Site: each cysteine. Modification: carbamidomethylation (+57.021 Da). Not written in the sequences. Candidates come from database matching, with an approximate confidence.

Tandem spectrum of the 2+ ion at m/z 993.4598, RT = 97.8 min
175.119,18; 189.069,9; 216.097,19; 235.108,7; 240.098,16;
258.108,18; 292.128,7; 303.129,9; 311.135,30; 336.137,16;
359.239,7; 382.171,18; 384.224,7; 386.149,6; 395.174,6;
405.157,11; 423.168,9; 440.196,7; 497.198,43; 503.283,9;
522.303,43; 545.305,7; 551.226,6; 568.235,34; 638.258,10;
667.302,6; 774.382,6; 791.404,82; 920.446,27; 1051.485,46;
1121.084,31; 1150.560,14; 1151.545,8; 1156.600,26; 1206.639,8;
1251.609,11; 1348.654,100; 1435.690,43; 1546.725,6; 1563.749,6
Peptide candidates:
  MGFSQSPTVMEPGDYAIR (firm, 99%)
PTMs: none | Error: +1.4 ppm | Matched intensity: 65% | Backbone bonds with an ion: 13 of 17 | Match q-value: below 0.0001 | Organism: Ruegeria pomeroyi | Order taken from the database: M1-G2, P12-D14, A16-I17
Ions assigned:
* 1348.654 = y12
* 791.404 = y7
* 1051.485 = y9
* 1435.690 = y13
* 522.303 = y4
* 920.446 = y8
* 216.097 = internal-SQ
* 175.119 = y1
* 336.137 = b3
* 1150.560 = y10
* 1251.609 = y11
* 405.157 = b4-18
* 638.258 = b6
* 303.129 = internal-SQS
* 423.168 = b4
* 189.069 = b2
* 292.128 = internal-GFS
* 359.239 = y3
* 235.108 = internal-FS
* 1563.749 = y14
* 395.174 = a4
* 551.226 = b5
* 1546.725 = y14-17
* 774.382 = y7-17

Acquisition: The study's record names Alteromonas macleodii and Ruegeria pomeroyi DSS-3. Experimental condition: strain: DSS-3; material: cells; medium: acetate. Digestion enzyme: trypsin. What were the spectra measured on? Orbitrap Fusion.